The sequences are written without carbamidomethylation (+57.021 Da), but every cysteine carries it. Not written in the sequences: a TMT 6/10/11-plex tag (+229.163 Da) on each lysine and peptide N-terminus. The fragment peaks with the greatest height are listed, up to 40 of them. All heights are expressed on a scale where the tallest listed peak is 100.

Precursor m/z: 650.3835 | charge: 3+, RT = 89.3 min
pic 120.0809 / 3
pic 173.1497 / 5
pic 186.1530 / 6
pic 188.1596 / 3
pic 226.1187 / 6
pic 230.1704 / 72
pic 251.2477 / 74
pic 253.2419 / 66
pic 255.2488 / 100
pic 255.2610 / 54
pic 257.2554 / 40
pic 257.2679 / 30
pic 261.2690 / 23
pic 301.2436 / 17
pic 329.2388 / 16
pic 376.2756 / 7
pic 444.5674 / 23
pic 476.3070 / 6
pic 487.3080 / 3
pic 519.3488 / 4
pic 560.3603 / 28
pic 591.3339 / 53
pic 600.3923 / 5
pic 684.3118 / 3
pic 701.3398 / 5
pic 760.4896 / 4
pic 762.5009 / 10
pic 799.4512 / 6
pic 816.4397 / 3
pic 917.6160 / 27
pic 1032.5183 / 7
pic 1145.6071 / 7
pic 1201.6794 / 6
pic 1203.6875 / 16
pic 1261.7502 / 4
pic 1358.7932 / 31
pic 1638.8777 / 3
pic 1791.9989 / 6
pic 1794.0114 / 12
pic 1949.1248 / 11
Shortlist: {"VFDPQTDKPSK": "firm, 99%"}
Modifications: only the fixed ones; Error: +2.5 ppm; Intensity explained: 36%; Cleavages seen: 8 of 10; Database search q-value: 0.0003; Measured neutral mass: 1948.129 Da; Order taken from the database: T6-D7, P9-S10
Assignments:
* 120.0809 = immonium F
* 230.1704 = whole tag
* 301.2436 = a1
* 329.2388 = b1
* 376.2756 = y1
* 476.3070 = b2
* 560.3603 = y3
* 591.3339 = b3
* 799.4512 = int PQTDK
* 816.4397 = b5
* 917.6160 = y4
* 1032.5183 = b7
* 1261.7502 = y7
* 1358.7932 = y8
* 1949.1248 = precursor

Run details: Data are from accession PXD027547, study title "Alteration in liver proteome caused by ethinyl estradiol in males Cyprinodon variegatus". Taxon: Cyprinodon variegatus. Sample conditions: run type: fraction series; material: liver; sex: male; TMT mix: 5 ethinyl estradiol 100 ng/L pools and 5 solvent control (DMSO) pools; time: 7 days exposure. Proteins were cut into peptides with trypsin. Instrument for these spectra: LTQ Orbitrap Elite.